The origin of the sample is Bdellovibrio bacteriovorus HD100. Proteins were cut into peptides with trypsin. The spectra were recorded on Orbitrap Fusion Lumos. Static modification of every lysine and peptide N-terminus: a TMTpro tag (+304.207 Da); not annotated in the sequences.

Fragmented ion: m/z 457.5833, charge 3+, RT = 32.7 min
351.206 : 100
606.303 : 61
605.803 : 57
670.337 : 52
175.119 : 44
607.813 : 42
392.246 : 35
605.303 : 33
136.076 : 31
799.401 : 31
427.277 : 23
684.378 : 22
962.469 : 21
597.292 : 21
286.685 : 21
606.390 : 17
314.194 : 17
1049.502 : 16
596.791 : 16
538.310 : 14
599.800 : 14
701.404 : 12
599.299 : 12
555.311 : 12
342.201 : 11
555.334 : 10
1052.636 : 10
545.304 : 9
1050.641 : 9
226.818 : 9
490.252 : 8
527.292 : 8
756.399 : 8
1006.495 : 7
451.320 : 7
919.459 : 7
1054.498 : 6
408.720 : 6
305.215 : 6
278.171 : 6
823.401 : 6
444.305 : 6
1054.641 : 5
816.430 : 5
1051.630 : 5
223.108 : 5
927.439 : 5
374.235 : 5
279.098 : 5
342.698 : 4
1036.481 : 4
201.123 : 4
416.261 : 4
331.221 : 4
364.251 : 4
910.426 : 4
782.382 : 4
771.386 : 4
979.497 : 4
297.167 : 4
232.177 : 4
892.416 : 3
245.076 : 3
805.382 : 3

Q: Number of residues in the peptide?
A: Residue count: 8.

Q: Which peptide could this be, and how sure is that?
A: SYDEQIRR [0.99]

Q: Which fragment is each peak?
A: [(136.08, "immonium Y"), (175.12, "y1+"), (245.08, "internal-DE"), (278.17, "y4-NH3++"), (279.10, "internal-YD"), (286.69, "y4++"), (305.22, "tag ion"), (314.19, "y2-NH3+"), (331.22, "y2+"), (342.20, "y5-H2O++"), (351.21, "y5++"), (364.25, "a1+"), (392.25, "b1+"), (408.72, "y6++"), (427.28, "y3-NH3+"), (444.31, "y3+"), (490.25, "y7++"), (527.29, "internal-EQIR"), (555.31, "b2+"), (555.33, "y4-NH3+"), (670.34, "b3+"), (684.38, "y5-NH3+"), (701.40, "y5+"), (799.40, "y6-NH3+"), (816.43, "y6+"), (927.44, "b5+"), (962.47, "y7-NH3+"), (979.50, "y7+")]

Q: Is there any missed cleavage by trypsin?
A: Yes; the enzyme missed 1, after R7.

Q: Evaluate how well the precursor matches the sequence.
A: +0.4 ppm, based on a calculated m/z of 457.5831.